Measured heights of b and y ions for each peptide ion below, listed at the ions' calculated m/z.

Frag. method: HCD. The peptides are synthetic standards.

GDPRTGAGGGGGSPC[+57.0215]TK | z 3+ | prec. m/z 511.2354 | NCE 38
147.113 (10) = y1
173.056 (12) = b2
248.160 (18) = y2
253.126 (18) = y4++
292.643 (1) = b6++
296.642 (7) = y5++
325.152 (1) = y6++
328.162 (4) = b7++
356.672 (3) = b8++
382.174 (1) = y8++
385.183 (3) = b9++
408.191 (18) = y3
413.694 (3) = b10++
426.210 (1) = b4
442.204 (2) = b11++
470.715 (1) = b12++
503.225 (3) = y12++
505.244 (100) = y4
527.257 (1) = b5
584.279 (2) = b6
592.276 (15) = y5
631.799 (2) = y14++
649.297 (23) = y6
655.316 (7) = b7
680.325 (30) = y15++
706.319 (23) = y7
712.337 (6) = b8
763.340 (13) = y8
769.359 (4) = b9
820.362 (5) = y9
826.380 (1) = b10
877.383 (5) = y10
883.402 (1) = b11
940.423 (1) = b12
948.420 (1) = y11
1106.490 (1) = y13

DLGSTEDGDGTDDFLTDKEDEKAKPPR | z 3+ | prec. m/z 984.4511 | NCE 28
175.119 (9) = y1
229.118 (79) = b2
272.172 (3) = y2
286.140 (61) = b3
348.729 (3) = y6++
369.224 (100) = y3
373.172 (27) = b4
413.251 (21) = y7++
470.764 (3) = y8++
474.219 (8) = b5
497.319 (15) = y4
535.285 (5) = y9++
568.357 (18) = y5
599.333 (25) = y10++
603.262 (12) = b6
656.846 (12) = y11++
696.452 (13) = y6
707.370 (22) = y12++
718.289 (16) = b7
763.912 (14) = y13++
775.310 (5) = b8
825.494 (23) = y7
837.446 (31) = y14++
894.960 (28) = y15++
952.473 (16) = y16++
1002.997 (12) = y17++
1031.508 (81) = y18++
1069.564 (7) = y9
1089.021 (16) = y19++
1117.532 (60) = y20++
1175.046 (61) = y21++
1197.659 (15) = y10
1239.567 (24) = y22++
1290.091 (29) = y23++
1312.686 (6) = y11
1333.607 (6) = y24++
1362.118 (20) = y25++
1413.733 (9) = y12
1673.886 (4) = y14

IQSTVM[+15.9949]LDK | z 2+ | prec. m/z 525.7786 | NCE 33
147.113 (11) = y1
242.150 (40) = b2
262.140 (17) = y2
311.167 (3) = y5++
329.182 (4) = b3
361.691 (2) = y6++
375.224 (21) = y3
469.237 (2) = y8++
522.259 (33) = y4
529.298 (1) = b5
621.328 (16) = y5
676.333 (1) = b6
722.375 (15) = y6
809.407 (100) = y7
937.466 (14) = y8

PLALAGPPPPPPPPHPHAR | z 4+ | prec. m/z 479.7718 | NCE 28
175.119 (2) = y1
211.144 (5) = b2
240.638 (1) = y4++
368.202 (3) = y10+++
400.553 (4) = y11+++
406.220 (9) = y7++
432.904 (7) = y12+++
454.746 (21) = y8++
465.254 (4) = y13+++
480.268 (100) = y4
503.272 (40) = y9++
523.324 (50) = b6
551.799 (39) = y10++
600.325 (27) = y11++
617.327 (2) = y5
620.377 (9) = b7
648.852 (6) = y12++
714.379 (3) = y6
811.432 (4) = y7
908.485 (6) = y8
1005.538 (3) = y9
1102.590 (1) = y10

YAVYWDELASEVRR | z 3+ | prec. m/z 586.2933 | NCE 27
175.119 (1) = y1
235.108 (35) = b2
334.176 (9) = b3
359.204 (1) = y6++
415.746 (1) = y7++
430.288 (1) = y3
480.267 (6) = y8++
497.239 (1) = b4
537.781 (11) = y9++
630.820 (48) = y10++
683.319 (1) = b5
712.352 (97) = y11++
761.886 (100) = y12++
797.405 (32) = y13++

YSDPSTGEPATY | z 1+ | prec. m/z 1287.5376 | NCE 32
182.081 (15) = y1
283.129 (55) = y2
366.130 (21) = b3
451.219 (100) = y4
463.182 (9) = b4
651.262 (8) = b6
708.284 (7) = b7
837.326 (62) = b8
922.415 (13) = y9

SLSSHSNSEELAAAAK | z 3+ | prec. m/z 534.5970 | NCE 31
147.113 (53) = y1
201.123 (50) = b2
216.134 (5) = y5++
218.150 (28) = y2
272.676 (5) = y6++
288.155 (5) = b3
289.187 (22) = y3
360.224 (33) = y4
431.261 (50) = y5
465.202 (4) = b9++
502.256 (23) = y10++
529.723 (6) = b10++
544.345 (44) = y6
599.278 (8) = b6
614.302 (36) = y12++
657.818 (10) = y13++
673.388 (57) = y7
692.821 (27) = b14++
701.334 (100) = y14++
713.321 (10) = b7
757.876 (8) = y15++
800.353 (12) = b8
802.430 (15) = y8
889.463 (50) = y9
929.396 (10) = b9
1003.505 (6) = y10
1058.438 (16) = b10
1090.537 (15) = y11